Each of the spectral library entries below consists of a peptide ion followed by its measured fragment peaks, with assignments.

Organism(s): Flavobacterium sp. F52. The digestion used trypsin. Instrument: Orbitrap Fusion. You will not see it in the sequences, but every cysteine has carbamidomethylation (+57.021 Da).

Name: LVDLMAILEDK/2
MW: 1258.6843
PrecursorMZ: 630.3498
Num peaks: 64
237.14 15
248.16 11
326.19 16
328.19 33 b3
354.18 22
389.24 15
399.24 13
408.19 11
413.23 19
423.23 12
429.25 13 internal LMAI
431.19 20 internal DLMA
439.23 12
441.22 37
462.19 19
463.26 20
466.76 14 y8²⁺
479.26 42
504.27 43 y4
509.29 11
512.29 16
544.28 11
545.28 12
547.28 15
552.79 24
572.82 12
578.80 12
581.30 33
599.34 12 y5-H2O
602.32 15
603.32 17
610.34 18
614.34 17
617.34 24 y5
622.33 16
626.34 13
654.33 11
664.39 18
664.40 13
681.37 13
681.88 33
688.38 75 y6
698.38 14
715.41 32
721.39 91
778.42 12
794.94 33
795.44 46
802.40 12 y7-NH3
802.42 13
819.42 45 y7
820.45 65
824.45 21
832.42 18
833.43 24
872.43 19
932.51 40 y8
942.54 12
988.54 11
1001.47 23
1047.54 100 y9
1049.57 11
1058.55 26
1115.56 13
How sure: 0.99

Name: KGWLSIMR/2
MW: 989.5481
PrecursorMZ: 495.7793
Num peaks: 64
260.20 5
289.14 3
296.20 3
328.23 2
341.23 3
344.21 3 a3
345.21 2
362.18 4
372.21 8 b3
403.22 3 y6²⁺
407.23 2
416.26 2
419.24 4 y3
422.73 2 y7-H2O²⁺
423.26 5
425.25 5
426.21 3
444.22 5 internal GWLS
452.26 2
454.31 4
457.29 3 a4
467.28 3 b4-H2O
474.73 2
478.26 2
481.78 2
482.29 3
485.29 4 b4
486.78 5 parent-H2O²⁺
486.79 6
486.80 4
487.27 24 parent-NH3²⁺
487.73 2
506.27 34 y4
517.31 3
528.60 2
530.35 3
546.24 2
552.31 3
569.34 63
574.29 2
600.25 2
619.36 53 y5
622.81 2
651.37 3
679.83 3
685.41 4 b6
686.42 5
704.41 2
713.46 5
732.40 58
739.35 4
745.33 3
750.39 2
750.41 3
750.42 2
788.41 3 y6-NH3
805.43 32 y6
815.48 2
817.49 24
845.48 28
861.54 2
862.45 100 y7
862.53 4
880.48 2
How sure: 0.99